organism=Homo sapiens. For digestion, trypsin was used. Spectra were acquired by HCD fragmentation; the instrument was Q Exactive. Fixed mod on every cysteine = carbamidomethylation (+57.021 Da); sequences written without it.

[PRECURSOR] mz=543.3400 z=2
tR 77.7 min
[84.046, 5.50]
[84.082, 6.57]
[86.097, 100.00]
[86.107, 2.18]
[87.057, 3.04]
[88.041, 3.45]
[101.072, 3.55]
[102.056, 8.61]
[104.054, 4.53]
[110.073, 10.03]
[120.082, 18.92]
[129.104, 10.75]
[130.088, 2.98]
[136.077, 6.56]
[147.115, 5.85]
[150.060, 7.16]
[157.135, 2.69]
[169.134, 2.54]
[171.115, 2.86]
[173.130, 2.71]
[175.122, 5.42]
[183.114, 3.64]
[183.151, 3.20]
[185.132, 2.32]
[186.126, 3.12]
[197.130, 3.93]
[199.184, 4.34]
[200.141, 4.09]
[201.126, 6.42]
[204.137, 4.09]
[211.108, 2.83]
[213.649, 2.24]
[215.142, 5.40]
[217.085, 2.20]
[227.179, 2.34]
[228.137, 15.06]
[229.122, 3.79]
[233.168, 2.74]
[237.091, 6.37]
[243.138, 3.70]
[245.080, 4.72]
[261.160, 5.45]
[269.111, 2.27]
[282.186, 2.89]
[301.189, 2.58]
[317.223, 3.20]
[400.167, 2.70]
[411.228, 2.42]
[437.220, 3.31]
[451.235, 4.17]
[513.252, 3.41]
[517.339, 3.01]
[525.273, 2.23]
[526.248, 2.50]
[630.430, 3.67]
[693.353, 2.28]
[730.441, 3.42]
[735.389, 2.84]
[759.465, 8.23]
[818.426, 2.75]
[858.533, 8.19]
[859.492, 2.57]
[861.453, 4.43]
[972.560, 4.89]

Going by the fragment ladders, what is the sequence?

The precursor m/z of 543.3400 at charge 2+ translates to a neutral mass of 1084.665 Da.

y ions read from the C-terminal end; the starting point is water plus a proton (19.018):
y1 147.115: +128.097 = K
y2 204.137: +57.022 = G
y3 317.223: +113.086 = L/I
y5 517.339: +200.116 = a gap that may be L/I + S, or T + V (this step gives no order)
y6 630.430: +113.091 = L/I
y7 759.465: +129.035 = E
y8 858.533: +99.068 = V
y9 972.560: +114.027 = N
Between the last y ion and the whole peptide (MH+): 113.11 = L/I

Together the steps give LNVEL[200.116]LGK, with each open stretch written as its mass. L = Leu or Ile.

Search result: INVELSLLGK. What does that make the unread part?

200.116 Da is SL, whose residues add up to 200.116.
Calculated mass 1084.649 Da; observed 1084.665 Da.

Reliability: secure
Identified fragments: E-H2O immonium at 84.046, K-NH3 immonium at 84.082, L/I immonium at 86.097, N immonium at 87.057, E immonium at 102.056, y1-H2O at 129.104, y1-NH3 at 130.088, y1 at 147.115, int LG at 171.115, int LS-CO at 173.130, int LS-H2O at 183.114, y2-H2O at 186.126, int LL-CO at 199.184, a2 at 200.141, int LS at 201.126, y2 at 204.137, b2-NH3 at 211.108, int EL-CO at 215.142, int LL at 227.179, b2 at 228.137, int VE at 229.122, int EL at 243.138, y3 at 317.223, y5 at 517.339, y6 at 630.430, y7 at 759.465, y8 at 858.533, y9 at 972.560